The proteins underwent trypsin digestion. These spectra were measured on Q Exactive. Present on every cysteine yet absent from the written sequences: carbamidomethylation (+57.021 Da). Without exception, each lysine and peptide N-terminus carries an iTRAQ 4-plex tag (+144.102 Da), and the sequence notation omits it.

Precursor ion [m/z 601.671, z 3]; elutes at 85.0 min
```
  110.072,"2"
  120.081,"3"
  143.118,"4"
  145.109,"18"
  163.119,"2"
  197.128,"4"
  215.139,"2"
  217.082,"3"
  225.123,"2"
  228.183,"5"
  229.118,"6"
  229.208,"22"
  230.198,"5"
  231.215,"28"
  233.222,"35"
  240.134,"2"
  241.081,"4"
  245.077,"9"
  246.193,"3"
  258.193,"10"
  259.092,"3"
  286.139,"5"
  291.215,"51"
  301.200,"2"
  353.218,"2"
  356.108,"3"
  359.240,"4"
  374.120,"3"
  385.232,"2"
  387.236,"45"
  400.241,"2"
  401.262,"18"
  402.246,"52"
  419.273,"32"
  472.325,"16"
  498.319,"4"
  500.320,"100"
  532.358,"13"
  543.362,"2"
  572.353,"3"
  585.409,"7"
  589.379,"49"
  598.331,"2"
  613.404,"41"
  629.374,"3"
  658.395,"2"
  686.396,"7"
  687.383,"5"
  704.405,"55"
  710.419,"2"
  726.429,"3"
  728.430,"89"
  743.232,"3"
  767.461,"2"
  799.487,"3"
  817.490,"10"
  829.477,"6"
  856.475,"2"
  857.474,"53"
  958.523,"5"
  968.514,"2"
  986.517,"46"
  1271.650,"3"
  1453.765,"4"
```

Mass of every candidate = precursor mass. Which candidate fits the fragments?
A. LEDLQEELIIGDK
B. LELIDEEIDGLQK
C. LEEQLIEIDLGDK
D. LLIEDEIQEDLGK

B, peptide LELIDEEIDGLQK.

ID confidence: 0.99
Interpreted peaks:
145.109: tag ion
217.082: int. DE-CO
229.118: int. ID
230.198: a1
241.081: int. EE-H2O
245.077: int. DE
258.193: b1
259.092: int. EE
286.139: int. IDG
291.215: y1
356.108: int. DEE-H2O
359.240: a2
374.120: int. DEE
387.236: b2
400.241: y6-H2O++
401.262: y2-H2O
402.246: y2-NH3
419.273: y2
472.325: a3
500.320: b3
532.358: y3
572.353: y4-NH3
585.409: a4
589.379: y4
613.404: b4
686.396: y5-H2O
687.383: y5-NH3
704.405: y5
710.419: b5-H2O
728.430: b5
799.487: y6-H2O
817.490: y6
829.477: a6
857.474: b6
958.523: a7
968.514: b7-H2O
986.517: b7
1271.650: b10